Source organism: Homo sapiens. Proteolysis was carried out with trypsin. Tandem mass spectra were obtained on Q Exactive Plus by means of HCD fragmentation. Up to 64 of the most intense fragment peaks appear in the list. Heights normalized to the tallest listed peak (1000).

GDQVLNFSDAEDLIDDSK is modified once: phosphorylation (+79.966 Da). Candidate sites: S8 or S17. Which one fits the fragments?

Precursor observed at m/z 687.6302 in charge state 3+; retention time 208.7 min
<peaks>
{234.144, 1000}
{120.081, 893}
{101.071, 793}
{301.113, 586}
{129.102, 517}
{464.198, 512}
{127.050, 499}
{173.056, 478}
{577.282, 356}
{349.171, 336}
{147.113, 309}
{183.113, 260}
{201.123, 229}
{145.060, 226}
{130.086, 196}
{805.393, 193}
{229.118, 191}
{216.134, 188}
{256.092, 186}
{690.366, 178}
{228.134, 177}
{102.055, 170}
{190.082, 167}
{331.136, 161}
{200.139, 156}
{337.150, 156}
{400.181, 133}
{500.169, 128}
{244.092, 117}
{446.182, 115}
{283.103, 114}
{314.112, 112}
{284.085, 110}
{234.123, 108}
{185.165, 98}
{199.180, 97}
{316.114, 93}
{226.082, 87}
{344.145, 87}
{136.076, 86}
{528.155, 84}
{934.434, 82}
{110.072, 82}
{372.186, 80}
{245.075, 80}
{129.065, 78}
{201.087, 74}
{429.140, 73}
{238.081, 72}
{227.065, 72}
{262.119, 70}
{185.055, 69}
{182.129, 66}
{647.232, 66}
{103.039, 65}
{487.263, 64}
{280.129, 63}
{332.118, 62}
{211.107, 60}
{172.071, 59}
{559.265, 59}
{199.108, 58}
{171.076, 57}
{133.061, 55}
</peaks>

The evidence from y2 at 234.144, y4 at 464.198 and y5 at 577.282 fits S8 and not S17. Assigned site S8: GDQVLNFS[Phospho]DAEDLIDDSK.

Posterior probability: 0.99
Fragment matches: 101.07 is immonium Q; 102.06 is immonium E; 120.08 is immonium F; 129.10 is y1-H2O; 130.09 is y1-NH3; 145.06 is a2; 147.11 is y1; 173.06 is b2; 200.14 is QV-CO internal; 201.09 is AE internal; 201.12 is DL-CO internal; 216.13 is y2-H2O; 227.07 is ED-H2O internal; 228.13 is QV internal; 229.12 is DL internal; 234.12 is NF-CO internal; 234.14 is y2; 244.09 is DQ internal; 245.08 is ED internal; 262.12 is NF internal; 283.10 is b3-H2O; 284.09 is b3-NH3; 301.11 is b3; 316.11 is DAE internal; 344.15 is IDD internal; 349.17 is y3; 372.19 is a4; 400.18 is b4; 464.20 is y4; 577.28 is y5; 690.37 is y6; 805.39 is y7; 934.43 is y8